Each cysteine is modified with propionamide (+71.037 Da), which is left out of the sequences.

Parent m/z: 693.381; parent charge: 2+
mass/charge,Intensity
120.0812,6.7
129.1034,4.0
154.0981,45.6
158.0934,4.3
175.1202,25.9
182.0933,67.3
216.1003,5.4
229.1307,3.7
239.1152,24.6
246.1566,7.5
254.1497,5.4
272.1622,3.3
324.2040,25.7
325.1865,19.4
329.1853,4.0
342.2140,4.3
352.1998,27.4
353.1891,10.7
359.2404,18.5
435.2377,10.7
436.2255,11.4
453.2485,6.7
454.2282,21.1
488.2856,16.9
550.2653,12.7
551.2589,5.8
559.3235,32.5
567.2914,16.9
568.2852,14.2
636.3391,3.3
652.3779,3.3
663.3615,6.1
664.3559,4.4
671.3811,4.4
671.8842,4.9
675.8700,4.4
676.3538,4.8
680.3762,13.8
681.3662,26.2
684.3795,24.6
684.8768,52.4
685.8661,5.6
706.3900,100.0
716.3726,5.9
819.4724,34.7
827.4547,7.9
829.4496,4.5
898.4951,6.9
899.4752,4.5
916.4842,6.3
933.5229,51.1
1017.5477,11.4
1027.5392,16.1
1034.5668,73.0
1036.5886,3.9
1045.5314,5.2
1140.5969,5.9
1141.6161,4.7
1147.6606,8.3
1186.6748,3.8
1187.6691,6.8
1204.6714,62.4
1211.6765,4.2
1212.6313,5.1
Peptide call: unidentified

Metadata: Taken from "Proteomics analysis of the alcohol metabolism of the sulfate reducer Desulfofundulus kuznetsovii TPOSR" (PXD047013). The sample was prepared from Desulfofundulus sp. TPOSR. Sample details: strain: TPOSR (DSM 110707); genome: GCF_011393055.1; material: cells; treatment: lactate (20 mM) as electron donor; time: mid-exponential phase. Digestion of the proteins employed trypsin. Recorded with HCD fragmentation (instrument: Orbitrap Exploris 480).